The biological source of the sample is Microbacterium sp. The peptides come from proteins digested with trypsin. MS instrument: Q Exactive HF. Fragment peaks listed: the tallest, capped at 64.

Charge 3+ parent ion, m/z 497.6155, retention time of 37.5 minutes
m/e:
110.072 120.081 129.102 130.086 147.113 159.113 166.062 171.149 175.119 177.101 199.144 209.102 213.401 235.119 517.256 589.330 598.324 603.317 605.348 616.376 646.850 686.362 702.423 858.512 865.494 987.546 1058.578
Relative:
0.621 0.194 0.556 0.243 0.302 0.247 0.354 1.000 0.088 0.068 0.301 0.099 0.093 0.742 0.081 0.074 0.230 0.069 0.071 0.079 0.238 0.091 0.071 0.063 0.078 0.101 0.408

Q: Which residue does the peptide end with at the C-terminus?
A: K, lysine.

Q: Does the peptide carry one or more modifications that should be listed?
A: None to report.

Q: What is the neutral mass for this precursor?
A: With 1.00728 as the proton mass, (m/z − 1.00728) × 3 = 1489.825 Da.

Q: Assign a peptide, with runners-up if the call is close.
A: {"VVPHAELEREALK": "99%"}

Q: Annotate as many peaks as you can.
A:
171.15  a2
235.12  int. PH
110.07  imm. H
129.10  y1-H2O
1058.58  y9
147.11  y1
199.14  b2
130.09  y1-NH3
646.85  y11^2
598.32  y10^2
987.55  y8
209.10  int. HA
616.38  y5

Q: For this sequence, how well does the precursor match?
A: Error in ppm: -0.4 (calculated m/z 497.6157).

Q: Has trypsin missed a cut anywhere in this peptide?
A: 1, after R9.